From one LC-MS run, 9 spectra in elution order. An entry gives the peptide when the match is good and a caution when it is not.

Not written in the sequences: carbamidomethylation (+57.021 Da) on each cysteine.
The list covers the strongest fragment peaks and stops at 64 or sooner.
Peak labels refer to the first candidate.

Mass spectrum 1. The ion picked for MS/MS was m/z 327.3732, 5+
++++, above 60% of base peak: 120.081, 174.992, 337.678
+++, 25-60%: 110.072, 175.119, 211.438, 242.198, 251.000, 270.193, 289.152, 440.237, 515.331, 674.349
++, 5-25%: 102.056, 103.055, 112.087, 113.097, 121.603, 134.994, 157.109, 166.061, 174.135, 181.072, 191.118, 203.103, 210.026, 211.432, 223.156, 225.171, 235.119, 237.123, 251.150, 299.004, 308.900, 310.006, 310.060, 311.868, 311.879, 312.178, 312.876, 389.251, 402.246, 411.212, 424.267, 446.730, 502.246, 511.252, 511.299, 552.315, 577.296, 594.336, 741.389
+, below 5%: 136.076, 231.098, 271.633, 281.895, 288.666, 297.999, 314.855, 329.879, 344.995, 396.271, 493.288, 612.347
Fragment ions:
mz,ion
175.119,y1 +R
312.178,y2 +H
440.237,y3 +Q
577.296,y4 +H
289.152,y4^2
674.349,y5 +P
337.678,y5^2
411.212,y6^2 +F
446.730,y7^2 +A
511.252,y8^2 +E
270.193,b2 +RI
424.267,b4 +PG
511.299,b5 +S
612.347,b6 +T
741.389,b7 +E
157.109,y1-H2O
502.246,y8-H2O^2
493.288,b5-H2O
594.336,b6-H2O
242.198,a2
396.271,a4
203.103,TE-CO internal
231.098,TE internal
235.119,PH internal
102.056,imm. E
110.072,imm. H
112.087,imm. R-NH3
120.081,imm. F
Proposed sequence: RIPGSTEAFPHQHR
Confidence: very high

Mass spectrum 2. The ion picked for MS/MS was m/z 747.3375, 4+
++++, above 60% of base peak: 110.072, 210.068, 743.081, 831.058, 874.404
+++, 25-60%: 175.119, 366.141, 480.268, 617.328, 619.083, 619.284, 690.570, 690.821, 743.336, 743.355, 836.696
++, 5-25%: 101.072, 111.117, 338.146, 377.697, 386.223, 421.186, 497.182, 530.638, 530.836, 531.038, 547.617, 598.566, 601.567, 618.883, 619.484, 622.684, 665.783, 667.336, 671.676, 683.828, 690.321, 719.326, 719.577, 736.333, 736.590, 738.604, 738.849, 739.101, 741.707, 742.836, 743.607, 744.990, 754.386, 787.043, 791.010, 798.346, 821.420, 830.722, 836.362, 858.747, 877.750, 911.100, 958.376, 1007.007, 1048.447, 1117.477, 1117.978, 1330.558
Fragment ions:
mz,ion
175.119,y1 +R
480.268,y4 +PAH
617.328,y5 +H
754.386,y6 +H
377.697,y6^2
667.336,y12^2
787.043,y21^3
830.722,y22^3 +M
874.404,y23^3 +M
690.321,y24^4 +H
366.141,b3 +[Acetyl]-ADH
497.182,b4 +M
1048.447,b19^2
744.990,b20^3 +H
836.362,b22^3 +HH
338.146,a3
742.836,prec-H2O^4
743.081,prec-NH3^4
110.072,imm. H
690.570,y24^4+i
690.821,y24^4+2i
743.336,prec-NH3^4+i
Proposed sequence: [Acetyl]-ADHMMAMNHGRFPDGTNGLHHHPAHR
Confidence: high

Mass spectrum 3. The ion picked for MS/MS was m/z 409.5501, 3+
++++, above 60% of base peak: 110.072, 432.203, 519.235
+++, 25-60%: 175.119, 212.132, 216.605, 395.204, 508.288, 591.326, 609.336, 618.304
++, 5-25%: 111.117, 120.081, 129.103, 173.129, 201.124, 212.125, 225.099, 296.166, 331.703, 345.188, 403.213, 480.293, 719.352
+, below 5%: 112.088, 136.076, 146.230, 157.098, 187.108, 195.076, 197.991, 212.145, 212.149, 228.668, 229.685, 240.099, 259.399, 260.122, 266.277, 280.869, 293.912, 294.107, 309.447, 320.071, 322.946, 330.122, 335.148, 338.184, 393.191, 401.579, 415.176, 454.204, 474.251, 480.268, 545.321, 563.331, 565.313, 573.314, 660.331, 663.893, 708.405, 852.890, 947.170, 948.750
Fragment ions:
mz,ion
175.119,y1 +R
335.148,y2 +C
432.203,y3 +P
216.605,y3^2
519.235,y4 +S
260.122,y4^2
618.304,y5 +V
719.352,y6 +T
225.099,b2 +HS
338.184,b3 +L
395.204,b4 +G
508.288,b5 +L
609.336,b6 +T
708.405,b7 +V
415.176,y3-NH3
591.326,b6-H2O
296.166,b6-H2O^2
480.293,a5
173.129,SL-CO internal
187.108,VS internal
201.124,SL internal
110.072,imm. H
112.088,imm. R-NH3
Proposed sequence: HSLGLTVSPCR
Confidence: very high

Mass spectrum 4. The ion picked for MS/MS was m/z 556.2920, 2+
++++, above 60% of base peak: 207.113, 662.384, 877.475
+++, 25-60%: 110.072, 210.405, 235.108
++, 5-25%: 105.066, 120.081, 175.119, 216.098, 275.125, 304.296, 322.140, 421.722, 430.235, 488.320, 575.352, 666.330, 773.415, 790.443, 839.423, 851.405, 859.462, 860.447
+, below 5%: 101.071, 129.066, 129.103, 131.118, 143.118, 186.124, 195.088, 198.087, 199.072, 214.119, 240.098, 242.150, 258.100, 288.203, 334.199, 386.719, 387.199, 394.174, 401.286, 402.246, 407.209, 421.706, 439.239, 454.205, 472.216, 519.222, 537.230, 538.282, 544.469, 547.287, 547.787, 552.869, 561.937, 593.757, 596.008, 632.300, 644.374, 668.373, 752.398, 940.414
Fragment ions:
mz,ion
175.119,y1 +R
288.203,y2 +I
401.286,y3 +L
488.320,y4 +S
575.352,y5 +S
662.384,y6 +S
790.443,y7 +Q
877.475,y8 +S
439.239,y8^2
235.108,b2 +SF
322.140,b3 +S
537.230,b5 +QS
644.374,y6-H2O
773.415,y7-NH3
386.719,y7-H2O^2
859.462,y8-H2O
860.447,y8-NH3
430.235,y8-H2O^2
519.222,b5-H2O
207.113,a2
547.287,prec-H2O^2
198.087,SQ-H2O internal
216.098,SQ internal
101.071,imm. Q
120.081,imm. F
547.787,prec-H2O^2+i
Proposed sequence: SFSQSSSLIR
Confidence: very high

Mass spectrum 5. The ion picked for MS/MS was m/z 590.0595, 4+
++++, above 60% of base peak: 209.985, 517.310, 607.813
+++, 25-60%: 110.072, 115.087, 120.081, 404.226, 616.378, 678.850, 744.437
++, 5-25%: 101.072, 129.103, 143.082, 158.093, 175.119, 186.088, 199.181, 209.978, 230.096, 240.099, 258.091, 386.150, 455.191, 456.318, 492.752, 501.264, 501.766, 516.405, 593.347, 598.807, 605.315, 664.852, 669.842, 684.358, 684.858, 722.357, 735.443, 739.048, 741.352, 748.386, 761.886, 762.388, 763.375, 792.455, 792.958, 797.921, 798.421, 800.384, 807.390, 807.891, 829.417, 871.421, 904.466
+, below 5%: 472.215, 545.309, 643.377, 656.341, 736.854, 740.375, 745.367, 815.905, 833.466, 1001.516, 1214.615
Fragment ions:
mz,ion
175.119,y1 +R
404.226,y3 +TQ
517.310,y4 +L
616.378,y5 +V
744.437,y6 +Q
904.466,y7 +C
1001.516,y8 +P
501.264,y8^2
739.048,y19^3
143.082,b2 +AA
741.352,b7
605.315,b12^2
678.850,b13^2 +F
807.390,b15^2 +PC
871.421,b16^2 +Q
158.093,y1-NH3
492.752,y8-NH3^2
669.842,b13-H2O^2
115.087,a2
230.096,PC-CO internal
258.091,PC internal
386.150,PCQ internal
101.072,imm. Q
120.081,imm. F
501.766,y8^2+i
807.891,b15^2+i
Proposed sequence: AAPERTDAKPTAFPCQVLTQR
Confidence: very high

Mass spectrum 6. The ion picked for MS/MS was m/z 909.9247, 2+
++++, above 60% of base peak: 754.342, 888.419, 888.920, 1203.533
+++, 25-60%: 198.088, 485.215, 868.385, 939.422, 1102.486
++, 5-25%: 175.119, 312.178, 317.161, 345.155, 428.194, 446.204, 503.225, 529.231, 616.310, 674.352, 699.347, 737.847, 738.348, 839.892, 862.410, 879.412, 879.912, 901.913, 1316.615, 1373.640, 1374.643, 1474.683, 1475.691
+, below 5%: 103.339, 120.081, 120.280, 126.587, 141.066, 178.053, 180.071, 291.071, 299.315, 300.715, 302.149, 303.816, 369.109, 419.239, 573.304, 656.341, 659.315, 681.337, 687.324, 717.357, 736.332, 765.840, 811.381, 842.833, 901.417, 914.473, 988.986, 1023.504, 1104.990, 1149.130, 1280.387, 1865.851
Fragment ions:
mz,ion
175.119,y1 +R
312.178,y2 +H
529.231,y4 +GC
754.342,y6 +PQ
868.385,y7 +N
939.422,y8 +A
1102.486,y9 +Y
1203.533,y10 +T
1316.615,y11 +L
1373.640,y12 +G
687.324,y12^2
1474.683,y13 +T
737.847,y13^2
811.381,y14^2 +F
839.892,y15^2 +G
141.066,b1 +[Carbamyl]-P
198.088,b2 +G
345.155,b3 +F
446.204,b4 +T
503.225,b5 +G
616.310,b6 +L
717.357,b7 +T
428.194,b4-H2O
485.215,b5-H2O
699.347,b7-H2O
862.410,b8-H2O
317.161,a3
120.081,imm. F
738.348,y13^2+i
1374.643,y12+i
1475.691,y13+i
Proposed sequence: [Carbamyl]-PGFTGLTYANPQGCHR
Confidence: very high

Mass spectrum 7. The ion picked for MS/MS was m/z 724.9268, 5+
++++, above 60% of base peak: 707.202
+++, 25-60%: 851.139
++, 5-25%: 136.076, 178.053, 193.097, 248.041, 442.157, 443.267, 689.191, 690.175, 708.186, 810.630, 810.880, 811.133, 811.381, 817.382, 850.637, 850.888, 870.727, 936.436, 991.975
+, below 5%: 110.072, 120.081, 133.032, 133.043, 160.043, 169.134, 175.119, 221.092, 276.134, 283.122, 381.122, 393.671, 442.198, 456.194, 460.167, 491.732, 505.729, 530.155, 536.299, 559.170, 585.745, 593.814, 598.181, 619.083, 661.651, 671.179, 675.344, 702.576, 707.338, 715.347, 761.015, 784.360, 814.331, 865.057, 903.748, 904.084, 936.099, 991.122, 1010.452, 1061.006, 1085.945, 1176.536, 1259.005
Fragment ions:
mz,ion
175.119,y1 +R
443.267,y7^2
536.299,y9^2 +AD
593.814,y10^2 +D
675.344,y11^2 +Y
761.015,y18^3
1176.536,y19^2 +A
904.084,y22^3 +VCV
936.436,y23^3 +P
221.092,b2 +GY
381.122,b3 +C
814.331,b6 +NRY
456.194,b7^2 +P
1010.452,b8 +V
505.729,b8^2
585.745,b9^2 +C
1085.945,b17^2
193.097,a2
110.072,imm. H
120.081,imm. F
133.043,imm. C(cam)
136.076,imm. Y
Proposed sequence: GYCNRYPVCVACHPCFQ[Deamidated]TYDADLREQALR
Confidence: moderate
Not ruled out: GYCNRYPVCVACHPCFQTYDADLREQALR at M+1 - very low
The 1 Da shift has two readings: isotope or deamidation.

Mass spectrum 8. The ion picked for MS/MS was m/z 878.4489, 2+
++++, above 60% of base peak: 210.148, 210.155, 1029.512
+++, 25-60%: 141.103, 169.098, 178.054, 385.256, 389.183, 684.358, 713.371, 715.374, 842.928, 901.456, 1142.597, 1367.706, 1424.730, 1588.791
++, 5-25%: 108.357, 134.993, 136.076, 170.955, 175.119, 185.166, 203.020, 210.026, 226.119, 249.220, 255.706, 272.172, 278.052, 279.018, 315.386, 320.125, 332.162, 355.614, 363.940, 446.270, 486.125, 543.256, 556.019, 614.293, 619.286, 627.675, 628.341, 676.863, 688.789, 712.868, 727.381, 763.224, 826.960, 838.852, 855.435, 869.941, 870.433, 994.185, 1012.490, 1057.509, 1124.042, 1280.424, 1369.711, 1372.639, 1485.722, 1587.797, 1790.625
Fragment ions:
mz,ion
175.119,y1 +R
272.172,y2 +P
385.256,y3 +L
628.341,y5 +QD
715.374,y6 +S
901.456,y7 +W
1029.512,y8 +Q
1142.597,y9 +L
1367.706,y11 +PQ
684.358,y11^2
1424.730,y12 +G
712.868,y12^2
1587.797,y13 +Y
842.928,y14^2 +P
169.098,b2 +AP
332.162,b3 +Y
389.183,b4 +G
614.293,b6 +PQ
727.381,b7 +L
855.435,b8 +Q
1012.490,y8-NH3
141.103,a2
226.119,PQ internal
543.256,PYGPQ internal
136.076,imm. Y
Proposed sequence: APYGPQLQWSQDLPR
Confidence: very high

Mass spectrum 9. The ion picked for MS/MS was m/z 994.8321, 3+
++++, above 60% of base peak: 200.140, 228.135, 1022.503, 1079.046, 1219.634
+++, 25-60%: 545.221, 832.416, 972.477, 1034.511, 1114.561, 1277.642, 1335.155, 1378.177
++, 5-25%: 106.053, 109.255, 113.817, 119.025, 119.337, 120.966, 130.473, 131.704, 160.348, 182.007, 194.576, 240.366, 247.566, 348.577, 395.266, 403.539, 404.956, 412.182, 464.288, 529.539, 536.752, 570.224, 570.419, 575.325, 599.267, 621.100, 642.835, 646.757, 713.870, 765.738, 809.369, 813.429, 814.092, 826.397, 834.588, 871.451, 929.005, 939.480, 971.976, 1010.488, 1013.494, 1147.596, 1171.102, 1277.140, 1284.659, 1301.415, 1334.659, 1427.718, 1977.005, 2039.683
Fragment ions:
mz,ion
832.416,y8
1034.511,y10 +TT
1147.596,y11 +I
1284.659,y12 +H
642.835,y12^2
713.870,y14^2 +AA
871.451,y17^2 +SN[Deamidated]L
971.976,y19^2 +SN
1022.503,y20^2 +T
1079.046,y21^2 +L
1114.561,y22^2 +A
1171.102,y23^2 +L
1219.634,y24^2 +P
1277.140,y25^2 +D
1334.659,y26^2 +D
1378.177,y27^2 +S
228.135,b2 +NL
545.221,b5 +SDD
826.397,b8 +PLA
939.480,b9 +L
1013.494,y20-H2O^2
412.182,b4-H2O
809.369,b8-NH3
200.140,a2
395.266,PLAL internal
972.477,y19^2+i
1277.642,y25^2+i
1335.155,y26^2+i
Proposed sequence: NLSDDPLALTSNSN[Deamidated]LAAHITTPTSSSTPR
Confidence: moderate
Not ruled out: NLSDDPLALTSN[Deamidated]SNLAAHITTPTSSSTPR - very low
These differ only in where the modification sits.

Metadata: Sample species: Homo sapiens. The sample: strain: U2OS; material: cells; method: Q Exactive HF; fraction: F5. The digest was prepared with trypsin. Peptides were fragmented with HCD.